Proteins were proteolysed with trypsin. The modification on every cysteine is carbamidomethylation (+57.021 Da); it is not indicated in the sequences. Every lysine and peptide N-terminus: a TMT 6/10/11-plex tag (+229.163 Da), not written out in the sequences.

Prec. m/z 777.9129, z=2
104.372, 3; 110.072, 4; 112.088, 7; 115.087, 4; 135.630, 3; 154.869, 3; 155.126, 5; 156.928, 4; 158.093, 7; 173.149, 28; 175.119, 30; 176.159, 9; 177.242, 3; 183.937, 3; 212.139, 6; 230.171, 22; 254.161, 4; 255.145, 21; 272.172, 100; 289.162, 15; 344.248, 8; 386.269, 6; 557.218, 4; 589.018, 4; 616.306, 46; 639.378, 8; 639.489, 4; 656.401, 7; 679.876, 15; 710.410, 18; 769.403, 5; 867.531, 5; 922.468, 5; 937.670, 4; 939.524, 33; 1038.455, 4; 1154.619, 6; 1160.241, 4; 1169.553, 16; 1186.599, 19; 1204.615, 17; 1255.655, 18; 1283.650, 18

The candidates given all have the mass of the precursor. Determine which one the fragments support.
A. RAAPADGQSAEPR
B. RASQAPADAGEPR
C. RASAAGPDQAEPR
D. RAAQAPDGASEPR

Candidate D: RAAQAPDGASEPR. Compare the matched b and y ions: 6 for A, 6 for B, 6 for C and 9 for D.

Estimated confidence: very strong
Interpreted peaks: y2 (272.172), y6 (616.306), b7 (939.524), y1 (175.119), tag ion (230.171), y2-NH3 (255.145), b11 (1283.650), a11 (1255.655), b5-NH3 (710.410), y12 (1169.553), b4-NH3 (639.378), R-NH3 immonium (112.088), b4 (656.401), y1-NH3 (158.093), b10 (1154.619), b1 (386.269), precursor-NH3++ (769.403), PDGASE internal (557.218), y2-H2O (254.161)